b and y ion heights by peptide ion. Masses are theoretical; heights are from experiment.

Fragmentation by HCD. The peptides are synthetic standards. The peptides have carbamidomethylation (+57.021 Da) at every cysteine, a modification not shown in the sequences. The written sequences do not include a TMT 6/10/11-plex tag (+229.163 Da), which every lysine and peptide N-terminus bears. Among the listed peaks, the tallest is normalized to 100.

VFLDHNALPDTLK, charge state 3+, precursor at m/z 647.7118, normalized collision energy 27
376.2757,8.3 "y1"
401.7472,8.3 "y5²⁺"
421.2421,8.3 "b5²⁺"
478.2636,37.5 "b6²⁺"
489.3598,4.2 "y2"
513.7822,95.8 "b7²⁺"
570.3242,45.8 "b8²⁺"
590.4075,12.5 "y3"
704.4180,8.3 "b4"
705.4344,8.3 "y4"
802.4872,100.0 "y5"
915.5712,8.3 "y6"
1139.6411,4.2 "b8"

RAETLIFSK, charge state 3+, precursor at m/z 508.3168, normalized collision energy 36
193.6393,3.0 "b1²⁺"
229.1579,1.0 "b2²⁺"
293.6791,17.0 "b3²⁺"
305.6917,4.0 "y3²⁺"
344.2030,23.0 "b4²⁺"
376.2757,25.0 "y1"
386.2713,2.0 "b1"
400.7450,49.0 "b5²⁺"
457.2870,39.0 "b6²⁺"
463.3078,80.0 "y2"
530.8213,13.0 "b7²⁺"
574.3373,3.0 "b8²⁺"
586.3510,4.0 "b3"
610.3762,100.0 "y3"
687.3987,9.0 "b4"
723.4603,22.0 "y4"
800.4828,34.0 "b5"
836.5443,4.0 "y5"
913.5668,16.0 "b6"
937.5920,3.0 "y6"
1060.6353,3.0 "b7"
1147.6672,1.0 "b8"

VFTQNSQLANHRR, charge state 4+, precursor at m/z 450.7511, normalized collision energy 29
175.1190,79.0 "y1"
234.6431,2.0 "y3²⁺"
327.1831,20.0 "y5²⁺"
329.2386,100.0 "b1"
331.2201,2.0 "y2"
383.7252,40.0 "y6²⁺"
447.7545,30.0 "y7²⁺"
468.2790,5.0 "y3"
476.3070,93.0 "b2"
491.2705,67.0 "y8²⁺"
542.6285,5.0 "b12³⁺"
548.2919,96.0 "y9²⁺"
577.3547,40.0 "b3"
612.3212,15.0 "y10²⁺"
653.3590,5.0 "y5"
705.4133,22.0 "b4"
766.4431,4.0 "y6"
819.4562,4.0 "b5"

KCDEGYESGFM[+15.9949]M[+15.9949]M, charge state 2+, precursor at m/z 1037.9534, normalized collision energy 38
297.0937,16.0 "y2"
444.1291,11.0 "y3"
587.4281,27.0 "b1"
606.3102,27.0 "b6²⁺"
670.8315,59.0 "b7²⁺"
714.3475,34.0 "b8²⁺"
742.8582,100.0 "b9²⁺"
747.4587,2.0 "b2"
816.3925,44.0 "b10²⁺"
862.4857,36.0 "b3"
889.9102,2.0 "b11²⁺"
991.5283,11.0 "b4"
1048.5498,13.0 "b5"
1211.6130,10.0 "b6"
1340.6556,12.0 "b7"
1427.6877,4.0 "b8"
1484.7091,7.0 "b9"
1631.7776,4.0 "b10"

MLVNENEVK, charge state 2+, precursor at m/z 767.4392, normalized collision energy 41
361.2107,100.0 "b1"
376.2757,47.0 "y1"
474.2948,76.0 "b2"
475.3441,22.0 "y2"
573.3632,32.0 "b3"
604.3867,10.0 "y3"
687.4061,20.0 "b4"
718.4297,13.0 "y4"
816.4487,14.0 "b5"
847.4723,7.0 "y5"
930.4916,11.0 "b6"
961.5152,11.0 "y6"
1059.5342,12.0 "b7"
1060.5836,9.0 "y7"
1158.6027,3.0 "b8"
1173.6677,4.0 "y8"

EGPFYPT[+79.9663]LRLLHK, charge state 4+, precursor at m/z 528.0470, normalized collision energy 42
257.1710,8.0 "y2²⁺"
313.7130,1.0 "y3²⁺"
336.9008,2.0 "y6³⁺"
359.2128,21.0 "b1"
370.2550,2.0 "y4²⁺"
376.2757,28.0 "y1"
416.2343,100.0 "b2"
448.3056,5.0 "y5²⁺"
504.8476,17.0 "y6²⁺"
513.2870,7.0 "b3"
513.3347,12.0 "y2"
626.4187,7.0 "y3"
660.3555,74.0 "b4"
739.5027,6.0 "y4"
823.4188,5.0 "b5"